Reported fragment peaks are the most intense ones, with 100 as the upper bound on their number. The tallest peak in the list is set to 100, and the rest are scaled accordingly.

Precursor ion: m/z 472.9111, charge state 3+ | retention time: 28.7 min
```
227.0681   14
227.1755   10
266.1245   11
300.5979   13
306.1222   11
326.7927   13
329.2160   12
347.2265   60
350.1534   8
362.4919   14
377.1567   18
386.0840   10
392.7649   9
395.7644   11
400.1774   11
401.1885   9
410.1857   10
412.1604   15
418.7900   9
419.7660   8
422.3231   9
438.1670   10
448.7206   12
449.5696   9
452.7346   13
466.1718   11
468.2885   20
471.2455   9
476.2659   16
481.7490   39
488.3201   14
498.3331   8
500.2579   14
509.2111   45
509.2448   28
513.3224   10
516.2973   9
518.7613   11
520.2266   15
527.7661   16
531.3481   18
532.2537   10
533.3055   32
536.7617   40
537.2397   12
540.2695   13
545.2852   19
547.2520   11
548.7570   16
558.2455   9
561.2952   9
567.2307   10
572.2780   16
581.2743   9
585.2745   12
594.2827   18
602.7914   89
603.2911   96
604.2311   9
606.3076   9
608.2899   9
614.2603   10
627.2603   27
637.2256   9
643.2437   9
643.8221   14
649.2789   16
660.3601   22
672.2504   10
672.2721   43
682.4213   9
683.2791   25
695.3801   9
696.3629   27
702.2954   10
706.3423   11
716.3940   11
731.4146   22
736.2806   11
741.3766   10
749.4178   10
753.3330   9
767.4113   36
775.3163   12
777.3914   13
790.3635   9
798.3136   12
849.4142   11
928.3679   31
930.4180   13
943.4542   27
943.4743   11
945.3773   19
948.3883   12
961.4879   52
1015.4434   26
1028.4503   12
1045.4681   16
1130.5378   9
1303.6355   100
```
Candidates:
1) IVDQGHAYWSIK | very strong, 99%
Chemical formula: C66H97N17O18
Theoretical neutral mass: 1415.7197 Da
Precursor error: -5.8 ppm
Matched intensity: 36%
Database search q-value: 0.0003
From protein: Phosphoglycerate mutase (CCNA_02152, A0A0H3C9Z2)
Location: 203-214
Species: Caulobacter vibrioides
Precursor neutral mass: 1415.711 Da
Order not shown by the fragments: S10-K12
Matched peaks:
266.1245: internal GHA
329.2160: y3-H2O
347.2265: y3
400.1774: internal VDQG
452.7346: y7^2
533.3055: y4
536.7617: y9-NH3^2
545.2852: y9^2
558.2455: internal HAYW
594.2827: y10-NH3^2
602.7914: y10^2
603.2911: y10^2 13C
643.8221: y11-NH3^2
696.3629: y5
767.4113: y6
943.4743: y8-H2O
961.4879: y8
1303.6355: y11

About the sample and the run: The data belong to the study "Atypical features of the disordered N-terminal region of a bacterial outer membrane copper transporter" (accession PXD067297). The sample derives from Caulobacter vibrioides NA1000. Conditions of this sample: strain: NA1000; medium: PYE. Protein cleavage by trypsin. Instrument used: timsTOF Pro.